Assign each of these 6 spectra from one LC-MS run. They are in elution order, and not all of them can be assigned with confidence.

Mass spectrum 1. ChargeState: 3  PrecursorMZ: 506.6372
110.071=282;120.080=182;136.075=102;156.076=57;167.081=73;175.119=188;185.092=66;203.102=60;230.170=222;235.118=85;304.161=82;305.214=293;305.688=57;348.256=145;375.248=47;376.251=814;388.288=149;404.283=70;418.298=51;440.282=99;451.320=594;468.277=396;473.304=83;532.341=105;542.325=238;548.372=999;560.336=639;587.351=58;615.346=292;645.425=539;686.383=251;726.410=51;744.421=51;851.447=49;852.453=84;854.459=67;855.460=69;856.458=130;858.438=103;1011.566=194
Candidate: [TMTpro]-APSPSQPPK[TMTpro] selected as M+1 - 99%
Modified residues: a TMTpro tag on the N-terminus and a TMTpro tag on K9 | Formula: C56[13C]14H115N13[15N]4O19 | Share of listed intensity explained: 60% | Bond coverage: 7 of 8 | Precursor neutral mass: 1516.890 Da (M+1 peak)
Fragment assignments: 167.081: internal PS-18; 185.092: internal PS; 305.214: intact tag; 348.256: a1; 376.251: b1; 451.320: y1; 473.304: b2; 532.341: a3; 542.325: b3-18; 548.372: y2; 560.336: b3; 645.425: y3; 726.410: b5-18; 744.421: b5; 855.460: b6-17; 856.458: b6-17 iso1

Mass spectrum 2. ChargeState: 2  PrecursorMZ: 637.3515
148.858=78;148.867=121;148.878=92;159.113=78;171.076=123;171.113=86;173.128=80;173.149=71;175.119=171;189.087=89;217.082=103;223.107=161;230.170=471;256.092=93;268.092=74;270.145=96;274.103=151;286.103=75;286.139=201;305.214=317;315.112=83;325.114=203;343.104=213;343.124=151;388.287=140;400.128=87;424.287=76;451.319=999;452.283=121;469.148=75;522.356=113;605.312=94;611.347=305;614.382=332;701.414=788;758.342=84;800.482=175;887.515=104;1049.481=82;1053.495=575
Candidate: IGDTSVSYK[TMTpro] - 99%
Modified residues: a TMTpro tag on K9 | Formula: C50[13C]7H93N11[15N]2O19 | Mass error: -0.1 ppm | Share of listed intensity explained: 43% | Bond coverage: 7 of 8 | Precursor neutral mass: 1272.688 Da
Fragment assignments: 171.113: b2; 256.092: internal GDT-18; 274.103: internal GDT; 286.139: b3; 305.214: intact tag; 451.319: y1; 614.382: y2; 701.414: y3; 800.482: y4; 887.515: y5

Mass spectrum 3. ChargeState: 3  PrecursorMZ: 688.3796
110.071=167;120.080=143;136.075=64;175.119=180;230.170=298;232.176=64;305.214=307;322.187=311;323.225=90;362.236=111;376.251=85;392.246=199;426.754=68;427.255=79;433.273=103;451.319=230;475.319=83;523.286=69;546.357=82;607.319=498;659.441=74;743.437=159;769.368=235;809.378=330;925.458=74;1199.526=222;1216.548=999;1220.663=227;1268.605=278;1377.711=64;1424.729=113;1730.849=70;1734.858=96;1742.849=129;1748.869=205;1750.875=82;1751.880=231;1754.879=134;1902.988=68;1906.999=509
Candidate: [TMTpro]-GPQVSSSLNLDTSK[TMTpro] and a sodium ion in place of a proton (+21.982 Da), position not fixed by the fragments - 40%; else other - 60%
Precursor neutral mass: 2062.117 Da
Fragment assignments: 305.214: intact tag; 362.236: b1; 451.319: y1; 1377.711: y10; 1424.729: b11

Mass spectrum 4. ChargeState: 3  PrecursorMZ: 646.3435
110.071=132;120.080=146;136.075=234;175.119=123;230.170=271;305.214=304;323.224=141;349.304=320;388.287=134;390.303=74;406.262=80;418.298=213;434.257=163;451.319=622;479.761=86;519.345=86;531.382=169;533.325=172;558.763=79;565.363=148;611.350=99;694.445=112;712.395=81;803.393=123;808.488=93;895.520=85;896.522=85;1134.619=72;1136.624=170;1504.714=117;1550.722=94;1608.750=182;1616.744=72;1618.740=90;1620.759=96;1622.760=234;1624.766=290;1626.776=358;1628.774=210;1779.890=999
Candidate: [TMTpro]-EVLSMDDEIQK[TMTpro] + a sodium ion in place of a proton (+21.982 Da) (site open) - 40%; else other - 60%
Precursor neutral mass: 1936.009 Da
Fragment assignments: 305.214: intact tag; 406.262: a1; 434.257: b1; 451.319: y1; 479.761: y5(2+); 533.325: b2

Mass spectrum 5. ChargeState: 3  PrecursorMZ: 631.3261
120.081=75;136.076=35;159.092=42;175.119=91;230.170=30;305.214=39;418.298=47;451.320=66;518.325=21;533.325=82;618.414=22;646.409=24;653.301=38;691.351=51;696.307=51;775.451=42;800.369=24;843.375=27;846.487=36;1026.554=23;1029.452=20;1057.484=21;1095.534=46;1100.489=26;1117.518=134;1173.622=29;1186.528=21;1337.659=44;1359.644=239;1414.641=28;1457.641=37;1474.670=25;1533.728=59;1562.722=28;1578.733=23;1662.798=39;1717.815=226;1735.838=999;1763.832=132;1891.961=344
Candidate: unidentified
Precursor neutral mass: 1890.956 Da

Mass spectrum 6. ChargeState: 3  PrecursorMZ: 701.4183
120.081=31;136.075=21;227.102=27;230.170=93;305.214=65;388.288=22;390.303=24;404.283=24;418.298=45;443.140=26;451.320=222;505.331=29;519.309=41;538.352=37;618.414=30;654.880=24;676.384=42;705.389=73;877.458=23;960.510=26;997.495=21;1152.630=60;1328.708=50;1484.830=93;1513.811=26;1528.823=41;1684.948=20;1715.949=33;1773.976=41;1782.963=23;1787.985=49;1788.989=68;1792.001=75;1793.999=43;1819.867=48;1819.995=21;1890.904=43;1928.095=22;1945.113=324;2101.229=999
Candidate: [TMTpro]-ISLPVILMDETLK[TMTpro] and a sodium ion in place of a proton (+21.982 Da), position not fixed by the fragments - 40%; else other - 60%
Precursor neutral mass: 2101.233 Da
Fragment assignments: 305.214: intact tag; 390.303: a1; 418.298: b1; 451.320: y1; 505.331: b2; 618.414: b3; 1484.830: y10; 1684.948: y12

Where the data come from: Sample organism: Mus musculus. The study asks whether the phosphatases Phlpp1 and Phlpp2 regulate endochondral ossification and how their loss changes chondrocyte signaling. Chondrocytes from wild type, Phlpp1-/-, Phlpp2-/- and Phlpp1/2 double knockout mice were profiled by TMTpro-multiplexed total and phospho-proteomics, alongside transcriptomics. Sample conditions: material: chondrocytes; extract: total protein (unenriched); fraction: 06. The protease used was trypsin. Measured on Orbitrap Fusion Lumos.